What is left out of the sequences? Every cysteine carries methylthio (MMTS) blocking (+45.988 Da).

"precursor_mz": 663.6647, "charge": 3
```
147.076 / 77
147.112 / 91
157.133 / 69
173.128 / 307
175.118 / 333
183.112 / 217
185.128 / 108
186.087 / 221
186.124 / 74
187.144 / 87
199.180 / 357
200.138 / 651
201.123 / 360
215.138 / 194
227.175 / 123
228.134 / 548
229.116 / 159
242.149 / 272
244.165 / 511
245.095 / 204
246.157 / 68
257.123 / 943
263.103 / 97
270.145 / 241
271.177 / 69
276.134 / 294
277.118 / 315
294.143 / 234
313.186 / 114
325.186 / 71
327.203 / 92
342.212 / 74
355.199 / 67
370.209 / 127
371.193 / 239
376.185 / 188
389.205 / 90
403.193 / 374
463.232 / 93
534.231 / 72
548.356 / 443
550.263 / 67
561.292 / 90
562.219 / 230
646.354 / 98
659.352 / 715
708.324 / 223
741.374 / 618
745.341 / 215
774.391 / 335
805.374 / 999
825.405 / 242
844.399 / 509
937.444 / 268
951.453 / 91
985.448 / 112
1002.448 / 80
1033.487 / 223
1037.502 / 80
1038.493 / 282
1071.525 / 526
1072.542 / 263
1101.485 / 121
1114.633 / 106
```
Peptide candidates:
1. NIVKDDASLDLPM(+15.99)TSEPK [99%]
Modified residues: oxidation on M13 | Calculated mass: 1987.9772 Da | Precursor error: -2.5 ppm | Matched intensity: 36% | Bonds covered: 9 of 17 | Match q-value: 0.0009 | Protein match: Uncharacterized membrane protein YGL140C (YGL140C, P53120) | Residues: 559-576 | Organism: Saccharomyces cerevisiae | Observed mass: 1987.972 Da | Residues the ladder does not order: N1-I2, K4-L9, T14-E16
What each peak is: y1 +K at 147.11, y2 +P at 244.17, y5 +TSE at 561.29, y6 +M(+15.99) at 708.32, y7 +P at 805.37, y7++ at 403.19, y9 +DL at 1033.49, b2 +NI at 228.13, b3 +V at 327.20, b10 at 1071.53, y3-H2O at 355.20, y7-CH4SO at 741.37, y7-CH4SO++ at 371.19, b8-H2O at 825.41, a2 at 200.14, int PM(+15.99)TSE at 562.22

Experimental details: The sample is from Saccharomyces cerevisiae. Sample details: material: whole cell lysate, affinity pulldown eluate; medium: YPD; time: mid-exponential phase. Peptides were generated by digestion with trypsin. Recorded on Q Exactive.